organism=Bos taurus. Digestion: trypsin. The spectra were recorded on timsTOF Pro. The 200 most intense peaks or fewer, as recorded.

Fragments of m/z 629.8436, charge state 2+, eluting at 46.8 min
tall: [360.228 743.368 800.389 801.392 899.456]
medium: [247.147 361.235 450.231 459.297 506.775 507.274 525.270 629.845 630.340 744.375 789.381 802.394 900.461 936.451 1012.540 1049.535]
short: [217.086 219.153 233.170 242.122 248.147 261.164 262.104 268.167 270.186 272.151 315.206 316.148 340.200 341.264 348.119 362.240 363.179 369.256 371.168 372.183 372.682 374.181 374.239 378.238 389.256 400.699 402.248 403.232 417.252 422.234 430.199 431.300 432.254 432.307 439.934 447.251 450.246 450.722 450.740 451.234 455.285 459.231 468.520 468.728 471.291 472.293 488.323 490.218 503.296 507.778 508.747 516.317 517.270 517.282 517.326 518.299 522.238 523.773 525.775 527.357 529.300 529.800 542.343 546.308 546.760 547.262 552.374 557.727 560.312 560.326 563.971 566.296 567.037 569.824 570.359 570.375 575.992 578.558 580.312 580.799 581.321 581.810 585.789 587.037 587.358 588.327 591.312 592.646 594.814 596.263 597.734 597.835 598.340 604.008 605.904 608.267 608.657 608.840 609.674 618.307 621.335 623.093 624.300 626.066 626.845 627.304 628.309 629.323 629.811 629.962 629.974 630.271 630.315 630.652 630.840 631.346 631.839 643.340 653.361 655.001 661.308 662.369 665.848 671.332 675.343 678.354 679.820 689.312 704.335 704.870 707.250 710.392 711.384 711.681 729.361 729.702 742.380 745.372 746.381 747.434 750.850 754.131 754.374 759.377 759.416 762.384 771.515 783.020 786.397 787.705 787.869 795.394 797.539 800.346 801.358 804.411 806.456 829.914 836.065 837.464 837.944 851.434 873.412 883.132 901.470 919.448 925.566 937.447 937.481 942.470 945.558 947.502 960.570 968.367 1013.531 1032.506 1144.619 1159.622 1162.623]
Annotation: {"402.248": "y4", "517.270": "y5 +D", "743.368": "y7 +PE", "372.183": "y7++", "800.389": "y8 +G", "400.699": "y8++", "899.456": "y9 +V", "450.231": "y9++", "1012.540": "y10 +L", "506.775": "y10++", "1159.622": "y11 +F", "580.312": "y11++", "247.147": "b2 +VF", "360.228": "b3 +L", "459.297": "b4 +V", "516.317": "b5 +G", "363.179": "y7-H2O++", "219.153": "a2", "431.300": "a4", "488.323": "a5", "621.335": "precursor-NH3++", "629.845": "precursor++", "417.252": "int(FLVG)", "248.147": "b2 M+1", "361.235": "b3 M+1", "362.240": "b3 M+2", "372.682": "y7++ M+1", "507.274": "y10++ M+1", "507.778": "y10++ M+2", "744.375": "y7 M+1", "745.372": "y7 M+2", "746.381": "y7 M+3", "801.392": "y8 M+1", "802.394": "y8 M+2", "900.461": "y9 M+1", "901.470": "y9 M+2"}
Hits:
- VFLVGPEDGGIR, probability 0.99
Modifications: none; Elemental formula: C57H91N15O17; Mass error: +0.7 ppm; Matched intensity: 64%; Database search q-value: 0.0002; Source protein: Butyrophilin family member (LOC525599, A2VE28); Species: Bos taurus; Observed mass: 1257.673 Da; Order taken from the database: P6-E7, G9-R12